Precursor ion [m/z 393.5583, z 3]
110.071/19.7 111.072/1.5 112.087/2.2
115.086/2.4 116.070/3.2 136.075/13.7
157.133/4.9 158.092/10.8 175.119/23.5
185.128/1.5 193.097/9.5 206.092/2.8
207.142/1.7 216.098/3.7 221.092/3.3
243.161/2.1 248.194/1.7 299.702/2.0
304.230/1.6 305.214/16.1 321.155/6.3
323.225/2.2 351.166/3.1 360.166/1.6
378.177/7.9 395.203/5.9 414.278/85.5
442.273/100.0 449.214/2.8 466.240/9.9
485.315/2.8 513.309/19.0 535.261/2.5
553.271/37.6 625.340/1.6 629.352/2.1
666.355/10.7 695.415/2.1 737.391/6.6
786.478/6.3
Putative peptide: [+304.2071]-HALSAGYR
Certainty: 99%
Theoretical neutral mass: 1177.6528 Da | Mass error: +0.2 ppm | Bond coverage: 6 of 7 | Order not shown by the fragments: G6-Y7
Fragment ions:
imm. H: 110.07
imm. R-NH3: 112.09
imm. Y: 136.08
int AL-CO: 157.13
y1-NH3: 158.09
y1: 175.12
int AL: 185.13
int GY-CO: 193.10
int SAG: 216.10
int GY: 221.09
tag ion: 305.21
y2-NH3: 321.16
y3-NH3: 378.18
y3: 395.20
a1: 414.28
b1: 442.27
y4-NH3: 449.21
y4: 466.24
a2: 485.32
b2: 513.31
y5-H2O: 535.26
y5: 553.27
y6: 666.36
b4-H2O: 695.42
y7: 737.39

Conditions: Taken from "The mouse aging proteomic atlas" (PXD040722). Sampled organism(s): Mus musculus. Sample conditions: strain: C57BL/6J; genotype: wild type; mixed in run: ages 6, 15, 24 and 30 months. The sample was digested using trypsin. Acquired on Orbitrap Fusion Lumos.